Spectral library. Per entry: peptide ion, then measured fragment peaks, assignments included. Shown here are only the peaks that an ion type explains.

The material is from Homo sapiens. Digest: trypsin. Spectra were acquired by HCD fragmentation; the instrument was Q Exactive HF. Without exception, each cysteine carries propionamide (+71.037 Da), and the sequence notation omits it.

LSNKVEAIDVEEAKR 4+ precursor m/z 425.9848
60.045  3 (imm S); 72.081  27 (imm V); 84.045  4 (imm E-H2O); 84.081  9 (imm K-NH3);
86.097  100 (imm L/I); 87.056  2 (imm N); 88.040  2 (imm D); 102.055  7 (imm E);
173.128  3 (a2+); 175.119  5 (y1+); 183.112  2 (b2-H2O+); 201.123  7 (b2+);
229.118  3 (int(VE)); 300.155  2 (int(VEA)); 366.207  2 (y6++); 374.250  2 (y3+);
503.293  2 (y4+); 632.329  4 (y5+); 846.429  2 (y7+)
Confidence: confident, 99%